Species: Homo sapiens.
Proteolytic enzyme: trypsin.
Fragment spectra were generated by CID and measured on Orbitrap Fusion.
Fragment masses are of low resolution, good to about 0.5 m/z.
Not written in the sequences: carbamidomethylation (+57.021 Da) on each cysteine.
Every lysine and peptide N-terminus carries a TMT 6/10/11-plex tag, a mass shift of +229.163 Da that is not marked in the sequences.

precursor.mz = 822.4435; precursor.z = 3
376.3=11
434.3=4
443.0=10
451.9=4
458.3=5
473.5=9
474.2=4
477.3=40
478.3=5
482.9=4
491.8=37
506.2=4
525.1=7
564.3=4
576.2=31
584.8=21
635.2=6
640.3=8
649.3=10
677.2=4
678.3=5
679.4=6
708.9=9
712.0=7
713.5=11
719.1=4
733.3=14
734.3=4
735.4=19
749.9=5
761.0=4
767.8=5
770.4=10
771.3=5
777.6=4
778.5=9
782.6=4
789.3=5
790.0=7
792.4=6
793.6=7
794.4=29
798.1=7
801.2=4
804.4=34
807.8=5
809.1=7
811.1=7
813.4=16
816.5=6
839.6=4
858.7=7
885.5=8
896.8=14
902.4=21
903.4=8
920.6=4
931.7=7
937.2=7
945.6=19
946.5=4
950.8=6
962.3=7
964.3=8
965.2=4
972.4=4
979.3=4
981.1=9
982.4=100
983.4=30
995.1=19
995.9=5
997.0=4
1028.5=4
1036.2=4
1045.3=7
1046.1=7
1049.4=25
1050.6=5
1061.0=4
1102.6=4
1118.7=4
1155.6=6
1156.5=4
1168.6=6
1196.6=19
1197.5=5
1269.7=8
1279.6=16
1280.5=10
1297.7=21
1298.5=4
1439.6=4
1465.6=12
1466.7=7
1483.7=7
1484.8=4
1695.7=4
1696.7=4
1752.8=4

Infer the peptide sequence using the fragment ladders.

The neutral mass is 2464.309 Da for the 3+ precursor at m/z 822.4435.

Here is the y series, read from the C-terminus and starting from water plus a proton (19.018):
y1 376.3: +357.3 = K(+229.16)
y2 477.3: +101.0 = T
y3 576.2: +98.9 = V
y4 713.5: +137.3 = H
y5 770.4: +56.9 = G
y6 885.5: +115.1 = D
y7 982.4: +96.9 = P
y8 1168.6: +186.2 = W
y9 1269.7: +101.1 = T
Whole peptide (MH+) minus the last y ion: 1195.6 = a stretch of undetermined residues

b series, N-terminal end first, starting from the mass of a proton (1.007):
b2 458.3: +457.3 = tentatively D + L/I, or E + V, or M + P, or N + N, after taking off the terminal +229.16, order unknown
b? 789.3: +331.0 = a stretch of undetermined residues
b? 902.4: +113.1 = L/I
b? 1049.4: +147.0 = F
b? 1196.6: +147.2 = F
b? 1297.7: +101.1 = T
b? 1483.7: +186.0 = W
b? 1695.7: +212.0 = tentatively D + P, or L/I + V, order unknown
b? 1752.8: +57.1 = G

These singly charged ions give only part of the sequence: <457.3><331.0>LFFTWPDGHVTK. Each L may be isoleucine.

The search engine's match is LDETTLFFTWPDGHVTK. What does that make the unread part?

The gap of 457.3 is [+229.1629]-LD, calculated 457.274.
The gap of 331.0 is ETT, calculated 331.138.
Its calculated mass is 2464.304 Da, and the precursor gives 2464.309.

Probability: 0.99
Fragment matches:
y1	376.3
b2	458.3
y2	477.3
y2 M+1	478.3
y7++	491.8
y3	576.2
y8++	584.8
y9++	635.2
b9++	649.3
y10++	708.9
y4	713.5
b10-H2O++	733.3
y5	770.4
b5	789.3
y6	885.5
b6	902.4
b6 M+1	903.4
b14++	945.6
y7	982.4
y7 M+1	983.4
b15++	995.1
b7	1049.4
b7 M+1	1050.6
y8	1168.6
b8	1196.6
b8 M+1	1197.5
y9	1269.7
b9-H2O	1279.6
b9-H2O M+1	1280.5
b9	1297.7
b9 M+1	1298.5
b10	1483.7
b10 M+1	1484.8
b12	1695.7
b12 M+1	1696.7
b13	1752.8